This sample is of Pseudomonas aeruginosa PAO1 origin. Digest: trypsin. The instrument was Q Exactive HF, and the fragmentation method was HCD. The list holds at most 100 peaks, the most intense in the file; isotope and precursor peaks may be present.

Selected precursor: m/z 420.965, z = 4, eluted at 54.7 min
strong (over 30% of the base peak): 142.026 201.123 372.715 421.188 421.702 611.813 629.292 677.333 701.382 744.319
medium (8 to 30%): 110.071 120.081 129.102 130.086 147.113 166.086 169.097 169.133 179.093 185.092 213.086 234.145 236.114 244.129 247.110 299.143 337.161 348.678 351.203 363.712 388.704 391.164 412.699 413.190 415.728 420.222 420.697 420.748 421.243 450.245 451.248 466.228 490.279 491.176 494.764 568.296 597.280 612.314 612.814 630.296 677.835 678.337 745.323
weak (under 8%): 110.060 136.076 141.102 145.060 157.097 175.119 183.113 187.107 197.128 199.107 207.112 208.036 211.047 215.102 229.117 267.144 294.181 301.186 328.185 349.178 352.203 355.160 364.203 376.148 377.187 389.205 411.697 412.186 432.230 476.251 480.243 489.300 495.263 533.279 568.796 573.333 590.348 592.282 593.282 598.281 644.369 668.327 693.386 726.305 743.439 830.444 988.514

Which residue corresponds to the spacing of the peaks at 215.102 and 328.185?
Measured gap 113.083 versus residue mass 113.084: a match to leucine or isoleucine (L/I).

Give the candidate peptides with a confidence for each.
VDLMSFSAHKTYGPK (99%)

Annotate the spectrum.
110.071,imm(H)
120.081,imm(F)
129.102,y1-H2O
130.086,y1-NH3
136.076,imm(Y)
147.113,y1
187.107,a2
215.102,b2
301.186,y3
328.185,b3
415.728,y7 2+
494.764,y9 2+
495.263,y9 2+ 13C
568.296,y10 2+
568.796,y10 2+ 13C
611.813,y11 2+
612.314,y11 2+ 13C
612.814,y11 2+ 13C2
668.327,y12-H2O 2+
677.333,y12 2+
677.835,y12 2+ 13C
678.337,y12 2+ 13C2
693.386,y6
830.444,y7
988.514,y9

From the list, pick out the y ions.
y1, y3, y6, y7, y9, y10, y11 and y12.

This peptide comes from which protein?
Cysteine desulfurase IscS (iscS, Q9HXI8), residues 197 to 211; it is shared, with other genes numbering 1.

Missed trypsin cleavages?
1 (after K10).